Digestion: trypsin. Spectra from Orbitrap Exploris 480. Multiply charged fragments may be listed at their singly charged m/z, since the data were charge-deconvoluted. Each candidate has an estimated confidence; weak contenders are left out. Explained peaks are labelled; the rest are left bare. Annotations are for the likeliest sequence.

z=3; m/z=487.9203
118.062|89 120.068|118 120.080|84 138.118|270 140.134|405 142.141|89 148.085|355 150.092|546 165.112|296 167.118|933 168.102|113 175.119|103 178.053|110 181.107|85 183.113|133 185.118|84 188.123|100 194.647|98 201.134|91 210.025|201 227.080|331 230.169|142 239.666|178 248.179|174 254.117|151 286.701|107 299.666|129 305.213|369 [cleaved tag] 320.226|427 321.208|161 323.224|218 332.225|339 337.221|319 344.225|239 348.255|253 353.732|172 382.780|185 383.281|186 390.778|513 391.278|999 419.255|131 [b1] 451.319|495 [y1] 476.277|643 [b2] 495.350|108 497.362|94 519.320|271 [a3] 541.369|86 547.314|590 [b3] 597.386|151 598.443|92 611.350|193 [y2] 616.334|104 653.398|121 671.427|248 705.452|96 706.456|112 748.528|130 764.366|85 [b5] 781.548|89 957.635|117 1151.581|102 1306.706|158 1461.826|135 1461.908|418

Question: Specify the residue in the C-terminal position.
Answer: K = lysine.

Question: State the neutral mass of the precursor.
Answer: 1460.739 Da; that is (m/z − 1.00728) times 3.

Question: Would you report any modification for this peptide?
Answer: Yes, record a TMTpro tag on the N-terminus, carbamidomethylation on C4, carbamidomethylation on C7 and a TMTpro tag on K8.

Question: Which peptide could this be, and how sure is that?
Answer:
#1 (+304.21)-NGAC(+57.02)GSC(+57.02)K(+304.21) 0.99

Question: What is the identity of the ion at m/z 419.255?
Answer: The peak at m/z 419.255 comes from b1, that is, the first residue (N), charge 1+.